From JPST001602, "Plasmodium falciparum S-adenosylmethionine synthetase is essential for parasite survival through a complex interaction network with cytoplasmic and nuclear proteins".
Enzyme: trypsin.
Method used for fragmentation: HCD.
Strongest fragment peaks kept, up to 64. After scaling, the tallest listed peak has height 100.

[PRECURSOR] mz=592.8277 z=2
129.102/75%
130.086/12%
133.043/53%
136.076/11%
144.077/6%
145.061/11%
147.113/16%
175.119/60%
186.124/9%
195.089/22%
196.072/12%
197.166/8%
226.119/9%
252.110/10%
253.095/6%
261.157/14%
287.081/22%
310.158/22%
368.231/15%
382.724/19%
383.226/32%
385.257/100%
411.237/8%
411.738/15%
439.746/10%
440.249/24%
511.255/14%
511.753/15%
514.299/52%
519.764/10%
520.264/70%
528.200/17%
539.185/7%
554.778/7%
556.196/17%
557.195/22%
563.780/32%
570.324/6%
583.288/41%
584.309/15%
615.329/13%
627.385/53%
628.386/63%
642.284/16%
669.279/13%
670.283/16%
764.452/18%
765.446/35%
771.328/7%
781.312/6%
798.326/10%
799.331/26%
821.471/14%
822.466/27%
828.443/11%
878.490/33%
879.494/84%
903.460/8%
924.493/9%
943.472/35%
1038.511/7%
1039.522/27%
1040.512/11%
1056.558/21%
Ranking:
#1 KLDNVK[Biotin]NK: 0.90
PTMs: biotinylation on K6
Error: +2.1 ppm
Backbone bonds with an ion: 6 of 7
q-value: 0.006
Assigned peaks:
- y1-H2O, 129.102
- y1-NH3, 130.086
- y1, 147.113
- y2, 261.157
- b7-NH3 2+, 511.255
- b7-NH3 2+ iso1, 511.753
- y7-NH3 2+, 520.264
- b5, 570.324
- parent-NH3 2+, 584.309
- y3, 615.329
- y5, 828.443
- b6, 924.493
- y6, 943.472
- y7-NH3, 1039.522
- y7, 1056.558